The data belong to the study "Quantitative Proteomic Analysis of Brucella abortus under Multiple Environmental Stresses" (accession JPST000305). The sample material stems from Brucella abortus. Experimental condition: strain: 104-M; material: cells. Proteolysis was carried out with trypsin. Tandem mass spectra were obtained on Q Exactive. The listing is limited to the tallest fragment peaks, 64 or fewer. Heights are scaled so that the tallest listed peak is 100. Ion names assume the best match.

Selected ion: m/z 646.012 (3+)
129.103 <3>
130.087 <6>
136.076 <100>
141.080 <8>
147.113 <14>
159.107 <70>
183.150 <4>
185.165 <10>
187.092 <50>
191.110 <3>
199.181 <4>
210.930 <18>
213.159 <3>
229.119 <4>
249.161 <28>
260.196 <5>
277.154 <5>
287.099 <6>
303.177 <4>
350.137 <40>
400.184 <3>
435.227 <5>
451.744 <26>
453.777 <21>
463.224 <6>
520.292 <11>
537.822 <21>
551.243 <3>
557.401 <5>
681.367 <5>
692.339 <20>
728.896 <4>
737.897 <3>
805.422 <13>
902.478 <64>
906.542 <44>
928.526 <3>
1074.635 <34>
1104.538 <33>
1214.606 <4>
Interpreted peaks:
- 147.113: y1 +K
- 260.196: y2 +I
- 557.401: y5 +ILA
- 906.542: y8 +PHD
- 453.777: y8^2+
- 1074.635: y10 +PA
- 537.822: y10^2+
- 350.137: b3 +GEY
- 463.224: b4 +I
- 129.103: y1-H2O
- 130.087: y1-NH3
- 728.896: y14-NH3^2+
- 435.227: a4
- 229.119: internal-LD
- 249.161: internal-YI-CO
- 277.154: internal-YI
- 287.099: internal-DGN
- 400.184: internal-LDGN
- 136.076: immonium Y
Best match: GEYILDGNPAPHDILAIK, probable, 90%
Modified residues: none
Molecular formula: C88H138N22O27
Calculated monoisotopic mass: 1935.0102 Da
Explained intensity: 50%
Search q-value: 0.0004
Source protein: DNA-directed RNA polymerase subunit beta' (rpoC, Q57CP9)
Observed mass: 1935.014 Da
Stretches of unproven order: G1-Y3, L5-N8, P9-A10, P11-D13, I14-A16
Another precursor seems to contribute: SVSDPLGDMLTR/2 at m/z 645.82, with y4 520.292, y6 692.339, y7 805.422, y8 902.478, y10 1104.538